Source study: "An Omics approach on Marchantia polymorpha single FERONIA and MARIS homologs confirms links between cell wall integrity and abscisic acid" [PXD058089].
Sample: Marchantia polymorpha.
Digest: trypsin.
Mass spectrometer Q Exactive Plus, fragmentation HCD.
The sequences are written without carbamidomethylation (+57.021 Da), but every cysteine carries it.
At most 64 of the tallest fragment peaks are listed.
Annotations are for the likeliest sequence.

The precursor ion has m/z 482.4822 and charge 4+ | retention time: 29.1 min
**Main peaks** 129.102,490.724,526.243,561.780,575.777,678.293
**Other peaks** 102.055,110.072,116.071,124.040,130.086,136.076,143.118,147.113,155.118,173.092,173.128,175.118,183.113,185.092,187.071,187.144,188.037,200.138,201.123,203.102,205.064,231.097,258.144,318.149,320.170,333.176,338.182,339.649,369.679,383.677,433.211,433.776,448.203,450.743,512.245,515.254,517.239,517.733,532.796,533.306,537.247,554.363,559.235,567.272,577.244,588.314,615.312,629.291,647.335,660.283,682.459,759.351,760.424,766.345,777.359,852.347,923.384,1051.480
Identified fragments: 102.055 (immonium E); 110.072 (immonium H); 129.102 (y1-H2O+); 130.086 (y1-NH3+); 147.113 (y1+); 173.128 (int. VT-CO); 183.113 (b2-NH3+); 185.092 (b4-NH3++); 187.071 (int. EG); 200.138 (b2+); 201.123 (int. VT); 203.102 (int. TE-CO); 231.097 (int. TE); 258.144 (y2-H2O+); 333.176 (y3+); 339.649 (y6++); 383.677 (b7++); 433.211 (b8++); 448.203 (y4+); 490.724 (b9++); 517.239 (b10-H2O++); 517.733 (b10-NH3++); 526.243 (b10++); 559.235 (y5-H2O+); 575.777 (b11++); 577.244 (y5+); 629.291 (b6+); 660.283 (y6-H2O+); 678.293 (y6+); 759.351 (y7-H2O+); 766.345 (b7+); 777.359 (y7+); 1051.480 (b10+)
Leading candidate: KAEGENHVDAVVTEDGEK (almost certain)
Error: +1.6 ppm
Explained intensity: 74%
Bonds covered: 12 of 17
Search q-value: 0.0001
Observed mass: 1925.900 Da